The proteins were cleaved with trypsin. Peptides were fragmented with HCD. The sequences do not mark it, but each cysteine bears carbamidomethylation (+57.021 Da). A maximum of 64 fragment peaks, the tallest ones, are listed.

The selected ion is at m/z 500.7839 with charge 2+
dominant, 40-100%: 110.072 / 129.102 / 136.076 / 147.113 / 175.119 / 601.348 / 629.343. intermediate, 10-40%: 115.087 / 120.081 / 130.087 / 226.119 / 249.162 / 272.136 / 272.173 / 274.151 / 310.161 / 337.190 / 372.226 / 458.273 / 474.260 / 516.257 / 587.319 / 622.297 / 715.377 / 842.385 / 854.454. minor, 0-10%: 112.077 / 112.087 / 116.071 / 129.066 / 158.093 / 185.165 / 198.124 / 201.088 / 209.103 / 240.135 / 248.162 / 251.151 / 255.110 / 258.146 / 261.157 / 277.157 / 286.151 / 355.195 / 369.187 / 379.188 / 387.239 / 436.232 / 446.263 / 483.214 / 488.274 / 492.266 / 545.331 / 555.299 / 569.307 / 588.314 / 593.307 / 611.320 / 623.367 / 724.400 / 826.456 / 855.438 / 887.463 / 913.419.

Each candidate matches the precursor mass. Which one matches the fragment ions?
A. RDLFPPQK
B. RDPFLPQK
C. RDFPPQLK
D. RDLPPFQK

Answer: B

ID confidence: 0.99
Identified fragments:
147.11	y1+
372.23	y3+
272.14	b2+
369.19	b3+
516.26	b4+
629.34	b5+
854.45	b7+
129.10	y1-H2O+
130.09	y1-NH3+
258.15	y2-NH3+
355.20	y3-NH3+
826.46	y7-H2O+
255.11	b2-NH3+
601.35	a5+
492.27	precursor-NH3++
112.09	immonium R-NH3
120.08	immonium F